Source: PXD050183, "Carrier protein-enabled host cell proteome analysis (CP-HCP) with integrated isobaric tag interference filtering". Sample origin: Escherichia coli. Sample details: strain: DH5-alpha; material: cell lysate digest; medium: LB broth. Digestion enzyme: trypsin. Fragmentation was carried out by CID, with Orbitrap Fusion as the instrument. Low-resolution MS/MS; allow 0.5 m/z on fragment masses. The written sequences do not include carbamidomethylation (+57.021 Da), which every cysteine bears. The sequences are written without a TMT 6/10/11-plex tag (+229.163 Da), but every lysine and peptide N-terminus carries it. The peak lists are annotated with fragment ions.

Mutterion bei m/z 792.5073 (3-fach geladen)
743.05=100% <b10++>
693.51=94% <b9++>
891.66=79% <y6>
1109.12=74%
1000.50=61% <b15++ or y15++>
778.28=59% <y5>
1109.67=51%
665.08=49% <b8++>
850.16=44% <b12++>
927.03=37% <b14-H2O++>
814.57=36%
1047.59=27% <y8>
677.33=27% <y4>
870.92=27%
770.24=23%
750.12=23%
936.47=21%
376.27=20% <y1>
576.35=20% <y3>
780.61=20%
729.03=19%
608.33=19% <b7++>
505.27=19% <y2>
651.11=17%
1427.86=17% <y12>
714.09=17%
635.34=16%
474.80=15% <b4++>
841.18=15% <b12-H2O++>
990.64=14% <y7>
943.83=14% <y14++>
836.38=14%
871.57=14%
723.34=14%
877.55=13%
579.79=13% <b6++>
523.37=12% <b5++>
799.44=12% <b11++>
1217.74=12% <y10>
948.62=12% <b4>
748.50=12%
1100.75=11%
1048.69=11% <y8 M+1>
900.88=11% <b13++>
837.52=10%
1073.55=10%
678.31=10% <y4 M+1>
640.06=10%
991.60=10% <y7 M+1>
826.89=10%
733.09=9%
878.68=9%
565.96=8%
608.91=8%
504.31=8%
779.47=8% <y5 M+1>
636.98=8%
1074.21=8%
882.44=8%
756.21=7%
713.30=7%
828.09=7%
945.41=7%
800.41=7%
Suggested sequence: FLTKPLGIGVLTTAEK
ID confidence: secure, 99%
Other contenders: none
PTMs: only the fixed ones; Chemical formula: C103[13C]12H194N21[15N]3O28; Precursor mass error: +8.1 ppm; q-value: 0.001; Cleavage: one end was not made by the enzyme